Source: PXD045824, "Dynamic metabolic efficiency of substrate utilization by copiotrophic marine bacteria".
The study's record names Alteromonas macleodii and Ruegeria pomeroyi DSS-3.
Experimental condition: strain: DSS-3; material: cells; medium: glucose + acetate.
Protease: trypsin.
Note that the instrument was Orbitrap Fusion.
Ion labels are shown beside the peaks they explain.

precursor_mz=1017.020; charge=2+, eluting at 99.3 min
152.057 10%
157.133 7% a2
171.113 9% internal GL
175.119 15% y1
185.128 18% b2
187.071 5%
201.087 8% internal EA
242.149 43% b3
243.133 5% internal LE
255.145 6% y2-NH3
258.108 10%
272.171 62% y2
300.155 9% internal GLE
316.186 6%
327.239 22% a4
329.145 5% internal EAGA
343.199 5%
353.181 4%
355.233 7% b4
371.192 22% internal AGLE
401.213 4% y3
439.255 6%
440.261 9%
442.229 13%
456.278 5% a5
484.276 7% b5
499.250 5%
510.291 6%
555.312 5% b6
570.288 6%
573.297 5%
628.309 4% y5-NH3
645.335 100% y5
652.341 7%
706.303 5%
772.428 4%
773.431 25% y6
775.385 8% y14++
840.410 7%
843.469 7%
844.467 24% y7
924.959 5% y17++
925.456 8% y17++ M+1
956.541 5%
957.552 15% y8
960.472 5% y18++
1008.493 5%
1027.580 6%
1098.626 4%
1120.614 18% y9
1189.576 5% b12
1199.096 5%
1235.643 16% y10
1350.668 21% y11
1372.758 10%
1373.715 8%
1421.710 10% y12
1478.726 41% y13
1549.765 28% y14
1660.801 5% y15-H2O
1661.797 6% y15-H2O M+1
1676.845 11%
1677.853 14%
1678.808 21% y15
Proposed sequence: IAGLEAGADDYLAKPFEPR (near certain)
Modified residues: none
Intensity explained: 77%
Cleavages seen: 17 of 18
Taxon: Ruegeria pomeroyi
Precursor neutral mass: 2032.025 Da
Probably co-isolated: GEAEYDAEAAALAANNLAAAK/2 at m/z 1017.49, with b2 at 187.071, b3 at 258.108, y8 at 772.428, y9 at 843.469, y12 at 1098.626